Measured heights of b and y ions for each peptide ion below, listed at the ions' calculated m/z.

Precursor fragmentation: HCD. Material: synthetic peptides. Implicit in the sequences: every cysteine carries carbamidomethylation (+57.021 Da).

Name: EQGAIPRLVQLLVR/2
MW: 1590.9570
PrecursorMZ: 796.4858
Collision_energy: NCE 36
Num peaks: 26
175.12 941 y1
258.11 172 b2
274.19 82 y2
315.13 198 b3
386.17 380 b4
387.27 80 y3
482.78 17 b9^2+
499.25 71 b5
500.36 72 y4
546.81 160 b10^2+
547.36 348 y9^2+
603.35 103 b11^2+
603.91 17 y10^2+
628.41 82 y5
639.42 42 y11^2+
667.94 110 y12^2+
727.48 136 y6
731.96 999 y13^2+
752.40 55 b7
840.57 207 y7
865.49 20 b8
964.56 97 b9
1092.62 185 b10
1205.70 202 b11
1318.78 279 b12
1417.85 168 b13

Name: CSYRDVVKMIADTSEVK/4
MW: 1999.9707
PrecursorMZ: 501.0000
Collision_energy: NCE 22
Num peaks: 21
147.11 320 y1
246.18 855 y2
282.16 132 y5^2+
375.22 124 y3
418.21 179 b10^3+
441.89 161 b11^3+
462.26 776 y4
480.23 999 b12^3+
497.25 649 y9^2+
504.75 92 b8^2+
513.91 172 b13^3+
563.30 620 y5
570.27 149 b9^2+
585.31 664 y15^3+
610.83 400 y11^2+
614.32 650 y16^3+
662.33 459 b11^2+
678.33 876 y6
719.84 574 b12^2+
749.37 336 y7
880.40 93 b7

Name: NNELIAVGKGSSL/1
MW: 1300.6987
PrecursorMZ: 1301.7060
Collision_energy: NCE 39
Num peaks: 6
229.09 659 b2
358.14 999 b3
471.22 346 b4
491.28 112 y5
548.30 135 y6
584.30 60 b5

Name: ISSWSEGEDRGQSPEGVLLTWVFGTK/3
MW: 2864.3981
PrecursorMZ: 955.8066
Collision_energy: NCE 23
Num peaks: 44
147.11 75 y1
201.12 263 b2
248.16 54 y2
288.16 79 b3
305.18 206 y3
452.25 281 y4
474.23 121 b4
532.81 26 y9^2+
551.32 161 y5
561.27 42 b5
666.79 190 b12^2+
690.31 101 b6
710.31 293 b13^2+
723.90 999 y13^2+
737.40 387 y6
758.84 55 b14^2+
767.42 405 y14^2+
823.36 251 b15^2+
838.45 813 y7
851.87 293 b16^2+
901.40 626 b17^2+
938.01 64 y17^2+
951.53 779 y8
957.95 469 b18^2+
995.52 210 y18^2+
1014.49 181 b19^2+
1060.04 110 y19^2+
1064.61 703 y9
1065.01 93 b20^2+
1088.56 632 y20^2+
1147.50 42 b10
1153.08 442 y21^2+
1163.68 107 y10
1196.59 759 y22^2+
1207.58 43 b22^2+
1220.70 230 y11
1289.63 162 y23^2+
1332.58 197 b12
1333.15 246 y24^2+
1349.75 68 y12
1376.66 199 y25^2+
1419.61 333 b13
1446.80 231 y13
1533.83 92 y14

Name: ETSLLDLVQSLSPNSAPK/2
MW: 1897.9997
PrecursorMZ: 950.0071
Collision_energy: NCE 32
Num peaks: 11
147.11 174 y1
244.17 569 y2
318.13 271 b3
431.21 200 b4
613.33 999 y6
700.36 878 y7
900.48 940 y9
1028.54 869 y10
1127.61 656 y11
1240.69 516 y12
1355.72 616 y13

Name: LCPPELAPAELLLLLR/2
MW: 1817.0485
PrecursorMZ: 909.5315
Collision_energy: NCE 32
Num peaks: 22
175.12 28 y1
274.12 56 b2
288.20 9 y2
401.29 13 y3
514.37 7 y4
519.34 24 y9^2+
554.86 7 y10^2+
597.27 6 b5
627.46 8 y5
710.35 5 b6
724.45 62 y13^2+
740.54 19 y6
772.97 999 y14^2+
781.39 10 b7
869.58 6 y7
940.62 17 y8
1037.67 369 y9
1108.71 126 y10
1221.79 72 y11
1350.84 48 y12
1447.89 91 y13
1544.94 102 y14

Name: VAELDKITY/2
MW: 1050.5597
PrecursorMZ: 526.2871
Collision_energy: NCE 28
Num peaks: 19
171.11 999 b2
182.08 733 y1
283.13 378 y2
300.16 358 b3
376.71 11 y6^2+
396.21 22 y3
413.24 62 b4
435.75 40 b8^2+
441.23 33 y7^2+
476.75 38 y8^2+
524.31 111 y4
528.27 66 b5
639.33 401 y5
656.36 105 b6
752.42 534 y6
769.45 318 b7
870.49 328 b8
881.46 812 y7
952.50 552 y8

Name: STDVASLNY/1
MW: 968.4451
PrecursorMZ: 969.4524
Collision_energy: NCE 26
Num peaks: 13
182.08 35 y1
189.09 29 b2
296.12 666 y2
304.11 594 b3
403.18 630 b4
409.21 86 y3
474.22 999 b5
496.24 340 y4
561.25 728 b6
567.28 354 y5
666.35 97 y6
674.34 520 b7
788.38 356 b8